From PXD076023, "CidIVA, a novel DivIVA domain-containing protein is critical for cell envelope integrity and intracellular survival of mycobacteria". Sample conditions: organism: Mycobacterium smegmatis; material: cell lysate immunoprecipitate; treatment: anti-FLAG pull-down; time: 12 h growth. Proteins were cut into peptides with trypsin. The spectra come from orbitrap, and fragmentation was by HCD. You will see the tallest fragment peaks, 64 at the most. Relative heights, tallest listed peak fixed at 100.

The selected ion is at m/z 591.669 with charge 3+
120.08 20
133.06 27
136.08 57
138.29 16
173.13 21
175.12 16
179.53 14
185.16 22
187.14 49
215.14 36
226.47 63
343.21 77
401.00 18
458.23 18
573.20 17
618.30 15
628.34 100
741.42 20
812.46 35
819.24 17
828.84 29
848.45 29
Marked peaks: 136.08: immonium Y | 175.12: y1 | 187.14: a2 | 215.14: b2 | 343.21: y3 | 458.23: y4 | 628.34: y6 | 741.42: y7 | 812.46: y8 | 848.45: b8
Best match: TLVTAAQYLALGIDPAR
ID confidence: firm, 99%
PTMs: none
Theoretical neutral mass: 1771.9832 Da
Matched intensity: 61%
Bonds covered: 8 of 16